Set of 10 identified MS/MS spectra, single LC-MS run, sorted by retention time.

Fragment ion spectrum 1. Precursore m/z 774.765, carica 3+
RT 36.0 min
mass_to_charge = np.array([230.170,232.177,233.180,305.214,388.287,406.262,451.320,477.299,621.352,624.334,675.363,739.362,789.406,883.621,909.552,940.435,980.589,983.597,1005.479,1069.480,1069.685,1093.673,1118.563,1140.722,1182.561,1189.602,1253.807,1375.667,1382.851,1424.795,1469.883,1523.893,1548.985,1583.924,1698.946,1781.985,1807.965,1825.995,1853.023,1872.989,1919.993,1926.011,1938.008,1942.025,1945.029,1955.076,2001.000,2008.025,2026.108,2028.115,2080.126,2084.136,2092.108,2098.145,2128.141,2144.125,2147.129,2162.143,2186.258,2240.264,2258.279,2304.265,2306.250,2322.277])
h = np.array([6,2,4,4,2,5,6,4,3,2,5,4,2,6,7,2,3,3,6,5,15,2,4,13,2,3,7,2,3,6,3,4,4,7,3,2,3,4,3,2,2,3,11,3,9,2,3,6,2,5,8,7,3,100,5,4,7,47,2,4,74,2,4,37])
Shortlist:
1. (+304.21)-TAM(+15.99)DNSEIAGEK(+304.21)K(+304.21), probability 99%
Formula: C80[13C]21H171N19[15N]6O33S; Backbone bonds with an ion: 11 of 12; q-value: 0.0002; Protein match: MICOS complex subunit Mic60 (Immt, Q3KR86); Neutral mass: 2321.273 Da
Peak labels:
- 305.214: cleaved tag
- 406.262: b1
- 451.320: y1
- 477.299: b2
- 624.334: b3
- 675.363: b4-CH4SO
- 739.362: b4
- 789.406: b5-CH4SO
- 883.621: y2
- 940.435: b6
- 1005.479: b7-CH4SO
- 1069.480: b7
- 1069.685: y4
- 1118.563: b8-CH4SO
- 1140.722: y5
- 1182.561: b8
- 1189.602: b9-CH4SO
- 1253.807: y6
- 1375.667: b11-CH4SO
- 1382.851: y7
- 1469.883: y8
- 1583.924: y9
- 1698.946: y10
- 1781.985: y11-CH4SO
- 1807.965: b12-CH4SO
- 1853.023: y12-CH4SO
- 2322.277: precursor

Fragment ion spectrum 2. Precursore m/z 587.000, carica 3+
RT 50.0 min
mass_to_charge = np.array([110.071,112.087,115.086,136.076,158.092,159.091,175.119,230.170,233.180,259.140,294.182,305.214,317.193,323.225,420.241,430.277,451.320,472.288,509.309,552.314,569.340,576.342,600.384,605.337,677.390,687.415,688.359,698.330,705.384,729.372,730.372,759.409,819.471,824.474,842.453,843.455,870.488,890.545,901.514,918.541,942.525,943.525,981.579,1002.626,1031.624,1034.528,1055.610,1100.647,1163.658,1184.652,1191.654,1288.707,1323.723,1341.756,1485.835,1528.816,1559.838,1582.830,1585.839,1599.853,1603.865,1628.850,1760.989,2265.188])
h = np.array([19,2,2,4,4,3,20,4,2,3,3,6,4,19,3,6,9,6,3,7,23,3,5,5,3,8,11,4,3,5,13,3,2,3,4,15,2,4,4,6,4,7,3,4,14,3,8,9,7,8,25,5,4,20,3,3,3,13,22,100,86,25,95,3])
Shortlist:
1. (+304.21)-DRELVIC(+57.02)PPVTR, probability 90%
Formula: C70[13C]7H132N20[15N]2O22S; Backbone bonds with an ion: 8 of 11; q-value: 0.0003; Protein match: WD repeat-containing protein 7 (Wdr7, Q9ERH3); Neutral mass: 1757.978 Da
Peak labels:
- 112.087: imm R-NH3
- 158.092: y1-NH3
- 175.119: y1
- 259.140: y2-NH3
- 305.214: cleaved tag
- 420.241: b1
- 472.288: y4
- 552.314: y5-NH3
- 569.340: y5
- 576.342: b2
- 677.390: a3
- 688.359: b3-NH3
- 705.384: b3
- 729.372: y6
- 842.453: y7

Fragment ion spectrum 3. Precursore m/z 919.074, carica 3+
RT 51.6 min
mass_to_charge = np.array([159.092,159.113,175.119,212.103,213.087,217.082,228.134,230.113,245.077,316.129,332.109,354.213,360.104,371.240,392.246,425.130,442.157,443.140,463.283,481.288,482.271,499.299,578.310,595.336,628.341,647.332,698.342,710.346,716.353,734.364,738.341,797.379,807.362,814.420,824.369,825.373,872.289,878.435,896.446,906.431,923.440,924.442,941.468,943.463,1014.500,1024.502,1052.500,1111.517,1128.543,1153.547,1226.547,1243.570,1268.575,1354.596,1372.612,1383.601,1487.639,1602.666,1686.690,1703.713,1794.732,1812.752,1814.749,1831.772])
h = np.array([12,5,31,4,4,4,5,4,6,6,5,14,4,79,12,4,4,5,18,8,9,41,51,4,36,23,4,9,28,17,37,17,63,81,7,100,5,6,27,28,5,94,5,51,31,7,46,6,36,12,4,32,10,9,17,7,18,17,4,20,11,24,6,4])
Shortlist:
1. (+304.21)-SADC(+57.02)SVQTDDEDNAEWEQPVR, probability 99%
Formula: C106[13C]7H172N30[15N]2O46S; Backbone bonds with an ion: 19 of 20; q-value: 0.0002; Protein match: Protein bassoon (Bsn, O88778); Neutral mass: 2754.200 Da
Peak labels:
- 159.092: imm W
- 175.119: y1
- 212.103: internal QT-H2O
- 217.082: internal TD
- 228.134: internal VQ
- 230.113: internal QT
- 245.077: internal DE
- 316.129: internal EW
- 332.109: internal TDD
- 354.213: y3-NH3
- 360.104: internal DDE
- 371.240: y3
- 392.246: b1
- 463.283: b2
- 481.288: y4-H2O
- 482.271: y4-NH3
- 499.299: y4
- 578.310: b3
- 628.341: y5
- 710.346: a4
- 738.341: b4
- 797.379: a5
- 807.362: b5-H2O
- 814.420: y6
- 825.373: b5
- 896.446: a6
- 906.431: b6-H2O
- 924.442: b6
- 943.463: y7
- 1014.500: y8
- 1024.502: a7
- 1052.500: b7
- 1111.517: y9-NH3
- 1128.543: y9
- 1153.547: b8
- 1226.547: y10-NH3
- 1243.570: y10
- 1268.575: b9
- 1354.596: y11-H2O
- 1372.612: y11
- 1383.601: b10
- 1487.639: y12
- 1602.666: y13
- 1686.690: y14-NH3
- 1703.713: y14
- 1794.732: b14-H2O
- 1812.752: b14
- 1814.749: y15-NH3
- 1831.772: y15

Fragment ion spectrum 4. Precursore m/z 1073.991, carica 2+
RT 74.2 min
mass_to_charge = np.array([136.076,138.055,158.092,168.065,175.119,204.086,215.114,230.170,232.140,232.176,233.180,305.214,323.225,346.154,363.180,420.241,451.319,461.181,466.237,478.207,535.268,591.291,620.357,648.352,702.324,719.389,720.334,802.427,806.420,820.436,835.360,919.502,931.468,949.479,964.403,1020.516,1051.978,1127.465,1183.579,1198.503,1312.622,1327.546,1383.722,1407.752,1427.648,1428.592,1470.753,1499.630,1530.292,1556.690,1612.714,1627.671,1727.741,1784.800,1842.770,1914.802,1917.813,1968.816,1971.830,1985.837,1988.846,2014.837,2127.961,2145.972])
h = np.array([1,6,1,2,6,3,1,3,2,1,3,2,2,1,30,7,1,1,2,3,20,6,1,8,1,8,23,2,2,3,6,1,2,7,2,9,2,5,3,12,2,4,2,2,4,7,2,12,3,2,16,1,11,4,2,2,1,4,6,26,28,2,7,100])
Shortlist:
1. (+304.21)-DDIATEAYEDELDMGR, probability 99%
Formula: C83[13C]7H140N20[15N]2O36S; Backbone bonds with an ion: 15 of 15; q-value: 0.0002; Neutral mass: 2145.967 Da
Peak labels:
- 136.076: imm Y
- 158.092: y1-NH3
- 175.119: y1
- 215.114: y2-NH3
- 232.140: y2
- 305.214: cleaved tag
- 346.154: y3-NH3
- 363.180: y3
- 420.241: b1
- 461.181: y4-NH3
- 478.207: y4
- 535.268: b2
- 591.291: y5
- 620.357: a3
- 648.352: b3
- 702.324: y6-H2O
- 719.389: b4
- 720.334: y6
- 802.427: b5-H2O
- 820.436: b5
- 835.360: y7
- 931.468: b6-H2O
- 949.479: b6
- 964.403: y8
- 1020.516: b7
- 1127.465: y9
- 1183.579: b8
- 1198.503: y10
- 1312.622: b9
- 1327.546: y11
- 1427.648: b10
- 1428.592: y12
- 1499.630: y13
- 1556.690: b11
- 1612.714: y14
- 1727.741: y15
- 1784.800: b13

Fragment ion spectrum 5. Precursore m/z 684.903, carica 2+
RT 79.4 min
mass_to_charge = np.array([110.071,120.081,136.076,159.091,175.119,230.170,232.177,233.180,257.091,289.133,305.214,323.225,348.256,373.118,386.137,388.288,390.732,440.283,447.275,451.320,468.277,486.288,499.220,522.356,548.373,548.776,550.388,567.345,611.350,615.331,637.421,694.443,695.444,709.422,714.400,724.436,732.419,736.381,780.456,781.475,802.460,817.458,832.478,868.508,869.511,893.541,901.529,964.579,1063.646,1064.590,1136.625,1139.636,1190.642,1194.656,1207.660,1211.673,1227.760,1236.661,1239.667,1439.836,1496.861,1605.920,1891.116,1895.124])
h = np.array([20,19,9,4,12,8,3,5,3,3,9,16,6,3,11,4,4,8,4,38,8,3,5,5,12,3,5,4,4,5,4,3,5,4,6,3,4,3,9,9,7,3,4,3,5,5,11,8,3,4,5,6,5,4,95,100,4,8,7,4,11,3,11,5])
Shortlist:
1. (+304.21)-YVAAALAVMR, probability 99%
Formula: C56[13C]7H106N14[15N]2O15S; Backbone bonds with an ion: 8 of 9; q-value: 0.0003; Protein match: Rho guanine nucleotide exchange factor 9 (Arhgef9, Q9QX73); Neutral mass: 1367.791 Da
Peak labels:
- 136.076: imm Y
- 175.119: y1
- 289.133: y2-NH3
- 305.214: cleaved tag
- 440.283: a1
- 468.277: b1
- 567.345: b2
- 709.422: b4
- 714.400: y7-NH3
- 780.456: b5
- 802.460: y8
- 893.541: b6
- 901.529: y9
- 964.579: b7
- 1063.646: b8

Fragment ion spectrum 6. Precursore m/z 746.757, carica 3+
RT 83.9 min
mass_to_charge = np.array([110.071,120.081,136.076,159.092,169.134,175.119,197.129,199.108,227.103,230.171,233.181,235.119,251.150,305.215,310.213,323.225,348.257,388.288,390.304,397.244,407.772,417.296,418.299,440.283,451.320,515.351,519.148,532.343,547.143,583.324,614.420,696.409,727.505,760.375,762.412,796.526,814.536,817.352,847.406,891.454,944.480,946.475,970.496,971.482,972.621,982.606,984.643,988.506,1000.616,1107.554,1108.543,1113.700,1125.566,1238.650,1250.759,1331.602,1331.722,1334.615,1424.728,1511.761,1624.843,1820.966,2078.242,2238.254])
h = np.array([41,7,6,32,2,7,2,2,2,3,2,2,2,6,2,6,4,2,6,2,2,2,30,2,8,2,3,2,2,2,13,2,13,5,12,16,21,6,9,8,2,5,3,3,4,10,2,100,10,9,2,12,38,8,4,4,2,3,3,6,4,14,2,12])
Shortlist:
1. (+304.21)-IPVLSWIHPESQATVTR, probability 99%
Formula: C96[13C]7H165N25[15N]2O28; Backbone bonds with an ion: 11 of 16; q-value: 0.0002; Protein match: Phosphatidylinositol-3,5-bisphosphate 3-phosphatase MTMR2 (Mtmr2, A6JN73); Neutral mass: 2237.249 Da
Peak labels:
- 110.071: imm H
- 159.092: imm W
- 169.134: internal PV-CO
- 175.119: y1
- 197.129: internal PV
- 199.108: internal PE-CO
- 227.103: internal PE
- 235.119: internal HP
- 251.150: internal IH
- 305.215: cleaved tag
- 310.213: internal PVL
- 390.304: a1
- 397.244: internal PVLS
- 418.299: b1
- 515.351: b2
- 583.324: internal PVLSW
- 614.420: b3
- 696.409: internal PVLSWI
- 727.505: b4
- 762.412: y7
- 796.526: b5-H2O
- 814.536: b5
- 891.454: y8
- 970.496: y9-H2O
- 971.482: y9-NH3
- 972.621: a6
- 982.606: b6-H2O
- 988.506: y9
- 1000.616: b6
- 1107.554: y10-H2O
- 1108.543: y10-NH3
- 1113.700: b7
- 1125.566: y10
- 1238.650: y11
- 1250.759: b8
- 1424.728: y12
- 1511.761: y13
- 1624.843: y14
- 1820.966: y16
- 2238.254: precursor

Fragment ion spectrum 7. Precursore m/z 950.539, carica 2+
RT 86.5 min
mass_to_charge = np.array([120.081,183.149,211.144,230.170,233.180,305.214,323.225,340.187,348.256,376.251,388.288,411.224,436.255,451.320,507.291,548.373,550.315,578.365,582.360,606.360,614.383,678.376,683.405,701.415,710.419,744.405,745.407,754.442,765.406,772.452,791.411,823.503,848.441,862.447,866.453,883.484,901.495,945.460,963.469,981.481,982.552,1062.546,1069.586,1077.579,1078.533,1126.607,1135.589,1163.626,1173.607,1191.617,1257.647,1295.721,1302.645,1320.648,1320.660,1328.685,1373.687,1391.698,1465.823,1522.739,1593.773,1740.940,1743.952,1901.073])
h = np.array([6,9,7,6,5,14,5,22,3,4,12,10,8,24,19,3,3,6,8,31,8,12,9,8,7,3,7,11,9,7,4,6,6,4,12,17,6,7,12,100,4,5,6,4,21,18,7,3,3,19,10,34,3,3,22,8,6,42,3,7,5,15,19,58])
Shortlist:
1. (+304.21)-MAVPTC(+57.02)LLQMK(+304.21), probability 90%
Formula: C71[13C]14H148N16[15N]4O21S3; Backbone bonds with an ion: 7 of 10; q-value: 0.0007; Protein match: COMM domain containing 9 (Commd9, Q3MIE7); Neutral mass: 1899.063 Da
Peak labels:
- 305.214: cleaved tag
- 436.255: b1
- 451.320: y1
- 507.291: b2
- 578.365: a3
- 582.360: y2
- 606.360: b3
- 710.419: y3
- 823.503: y4
- 1077.579: b7

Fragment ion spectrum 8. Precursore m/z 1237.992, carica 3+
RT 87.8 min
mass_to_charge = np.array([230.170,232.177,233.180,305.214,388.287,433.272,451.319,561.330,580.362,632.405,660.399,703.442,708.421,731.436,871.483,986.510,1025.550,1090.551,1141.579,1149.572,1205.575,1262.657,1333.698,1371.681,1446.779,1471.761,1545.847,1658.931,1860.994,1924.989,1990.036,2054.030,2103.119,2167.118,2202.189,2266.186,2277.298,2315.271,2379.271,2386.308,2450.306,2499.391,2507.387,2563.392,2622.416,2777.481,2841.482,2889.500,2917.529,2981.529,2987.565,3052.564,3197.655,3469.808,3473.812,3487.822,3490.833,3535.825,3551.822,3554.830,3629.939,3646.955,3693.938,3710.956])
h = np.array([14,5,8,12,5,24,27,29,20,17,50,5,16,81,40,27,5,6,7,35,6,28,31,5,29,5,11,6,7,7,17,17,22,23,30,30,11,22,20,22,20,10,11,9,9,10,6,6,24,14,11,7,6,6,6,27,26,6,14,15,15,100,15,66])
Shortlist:
1. (+304.21)-QQVAPM(+15.99)DDETGK(+304.21)ELVLALYDYQEK(+304.21), probability 99%
Formula: C146[13C]21H266N32[15N]6O53S; Backbone bonds with an ion: 19 of 23; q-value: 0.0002; Neutral mass: 3710.954 Da
Peak labels:
- 305.214: cleaved tag
- 433.272: b1
- 451.319: y1
- 561.330: b2
- 580.362: y2
- 632.405: a3
- 660.399: b3
- 703.442: a4
- 708.421: y3
- 731.436: b4
- 871.483: y4
- 986.510: y5
- 1090.551: b7
- 1141.579: b8-CH4SO
- 1149.572: y6
- 1205.575: b8
- 1262.657: y7
- 1333.698: y8
- 1446.779: y9
- 1545.847: y10
- 1658.931: y11
- 1860.994: b12-CH4SO
- 1924.989: b12
- 1990.036: b13-CH4SO
- 2054.030: b13
- 2103.119: b14-CH4SO
- 2167.118: b14
- 2202.189: b15-CH4SO
- 2266.186: b15
- 2277.298: y14
- 2315.271: b16-CH4SO
- 2379.271: b16
- 2386.308: b17-CH4SO
- 2450.306: b17
- 2499.391: b18-CH4SO
- 2507.387: y16
- 2563.392: b18
- 2622.416: y17
- 2777.481: b20-CH4SO
- 2841.482: b20
- 2917.529: y20-CH4SO
- 2981.529: y20
- 3052.564: y21
- 3197.655: b23-CH4SO

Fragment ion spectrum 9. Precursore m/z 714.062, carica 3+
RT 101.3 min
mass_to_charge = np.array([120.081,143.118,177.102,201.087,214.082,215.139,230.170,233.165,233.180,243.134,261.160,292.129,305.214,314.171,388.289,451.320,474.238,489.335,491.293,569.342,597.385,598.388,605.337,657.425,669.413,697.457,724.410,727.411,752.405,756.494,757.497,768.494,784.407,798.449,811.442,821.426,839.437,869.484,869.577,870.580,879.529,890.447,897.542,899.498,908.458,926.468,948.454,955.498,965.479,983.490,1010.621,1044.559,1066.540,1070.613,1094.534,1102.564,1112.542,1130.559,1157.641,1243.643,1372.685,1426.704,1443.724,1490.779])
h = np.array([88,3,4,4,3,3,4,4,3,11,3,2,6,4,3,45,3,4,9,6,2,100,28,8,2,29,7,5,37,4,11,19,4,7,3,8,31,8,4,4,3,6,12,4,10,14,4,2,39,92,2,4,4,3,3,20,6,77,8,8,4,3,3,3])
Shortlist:
1. (+304.21)-WNFSSGFIEAVFK(+304.21), probability 99%
Formula: C91[13C]14H152N18[15N]4O25; Backbone bonds with an ion: 12 of 12; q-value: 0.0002; Protein match: NACHT and WD repeat domain containing 2 (Nwd2, A0A0G2JZT1); Neutral mass: 2139.164 Da
Peak labels:
- 120.081: imm F
- 201.087: internal EA
- 215.139: internal IE-CO
- 233.165: internal FI-CO
- 243.134: internal IE
- 261.160: internal FI
- 292.129: internal SGF
- 305.214: cleaved tag
- 314.171: internal IEA
- 451.320: y1
- 491.293: b1
- 598.388: y2
- 605.337: b2
- 697.457: y3
- 724.410: a3
- 752.405: b3
- 768.494: y4
- 811.442: a4
- 821.426: b4-H2O
- 839.437: b4
- 879.529: y5-H2O
- 897.542: y5
- 908.458: b5-H2O
- 926.468: b5
- 955.498: a6
- 965.479: b6-H2O
- 983.490: b6
- 1010.621: y6
- 1102.564: a7
- 1112.542: b7-H2O
- 1130.559: b7
- 1243.643: b8
- 1372.685: b9
- 1426.704: b10-NH3
- 1443.724: b10

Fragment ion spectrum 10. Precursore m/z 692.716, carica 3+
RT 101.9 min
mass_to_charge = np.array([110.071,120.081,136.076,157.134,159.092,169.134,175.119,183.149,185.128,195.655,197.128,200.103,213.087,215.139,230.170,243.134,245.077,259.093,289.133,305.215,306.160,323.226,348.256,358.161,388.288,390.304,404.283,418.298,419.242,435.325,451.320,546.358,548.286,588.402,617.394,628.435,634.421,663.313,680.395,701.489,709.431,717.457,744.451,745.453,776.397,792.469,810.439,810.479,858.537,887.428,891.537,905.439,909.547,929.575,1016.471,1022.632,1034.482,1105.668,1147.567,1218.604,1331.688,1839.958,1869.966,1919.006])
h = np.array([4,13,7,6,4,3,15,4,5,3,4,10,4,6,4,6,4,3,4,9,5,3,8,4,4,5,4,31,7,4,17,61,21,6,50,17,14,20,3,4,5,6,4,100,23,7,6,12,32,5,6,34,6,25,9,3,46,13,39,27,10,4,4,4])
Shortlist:
1. (+304.21)-IQAQLALEELDEIMR, probability 99%
Formula: C84[13C]7H155N21[15N]2O29S; Backbone bonds with an ion: 14 of 14; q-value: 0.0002; Protein match: Transport and golgi organization 6 homolog (Tango6, A0ABK0L9E8); Neutral mass: 2075.126 Da
Peak labels:
- 157.134: internal LA-CO
- 175.119: y1
- 185.128: internal LA
- 200.103: internal QA
- 215.139: internal LE-CO
- 243.134: internal LE
- 245.077: internal DE
- 259.093: internal EE
- 289.133: y2-NH3
- 305.215: cleaved tag
- 306.160: y2
- 358.161: internal ELD
- 390.304: a1
- 418.298: b1
- 419.242: y3
- 546.358: b2
- 548.286: y4
- 617.394: b3
- 663.313: y5
- 717.457: a4
- 745.453: b4
- 776.397: y6
- 858.537: b5
- 887.428: y7-H2O
- 905.439: y7
- 929.575: b6
- 1016.471: y8-H2O
- 1034.482: y8
- 1147.567: y9
- 1218.604: y10
- 1331.688: y11

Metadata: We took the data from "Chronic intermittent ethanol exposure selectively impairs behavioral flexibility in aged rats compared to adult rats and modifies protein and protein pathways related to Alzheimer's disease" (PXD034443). The sample originates from Rattus norvegicus. Protease used: trypsin. Spectrometer: Q Exactive HF.